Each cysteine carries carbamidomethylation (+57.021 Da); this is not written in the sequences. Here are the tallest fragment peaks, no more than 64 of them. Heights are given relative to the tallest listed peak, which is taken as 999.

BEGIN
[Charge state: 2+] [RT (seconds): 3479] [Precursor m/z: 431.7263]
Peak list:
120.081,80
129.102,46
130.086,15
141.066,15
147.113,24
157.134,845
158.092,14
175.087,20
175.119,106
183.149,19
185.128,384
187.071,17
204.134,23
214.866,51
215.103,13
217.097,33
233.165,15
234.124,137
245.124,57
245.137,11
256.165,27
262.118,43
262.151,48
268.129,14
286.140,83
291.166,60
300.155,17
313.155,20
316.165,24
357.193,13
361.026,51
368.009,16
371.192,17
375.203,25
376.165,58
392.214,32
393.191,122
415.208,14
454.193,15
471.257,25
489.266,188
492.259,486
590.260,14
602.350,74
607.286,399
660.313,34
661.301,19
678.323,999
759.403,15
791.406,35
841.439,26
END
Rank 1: ALADVM[+15.9949]AR
P(correct): 99%
Next best: none in contention
Mods: oxidation on M6 | Chemical formula: C35H63N11O12S | Calculated mass: 861.4378 Da | Precursor error: +0.2 ppm | Bond coverage: 6 of 7 | Residues whose order the peaks leave open: M6-A7
Peak identities:
157.134 a2
158.092 y1-NH3
175.119 y1
185.128 b2
187.071 AD internal
215.103 DV internal
256.165 b3
286.140 ADV internal
300.155 LAD internal
371.192 b4
376.165 y3-NH3
393.191 y3
492.259 y4
590.260 y5-NH3
607.286 y5
660.313 y6-H2O
661.301 y6-NH3
678.323 y6
791.406 y7

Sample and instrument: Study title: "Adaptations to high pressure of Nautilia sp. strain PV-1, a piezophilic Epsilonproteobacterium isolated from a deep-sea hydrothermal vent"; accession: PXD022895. The origin of the sample is Nautilia sp. PV-1. Recorded for this sample: strain: PV-1; material: cells; genome: NZ_CP026530. Proteins were cut into peptides with trypsin. Data acquired on Q Exactive HF.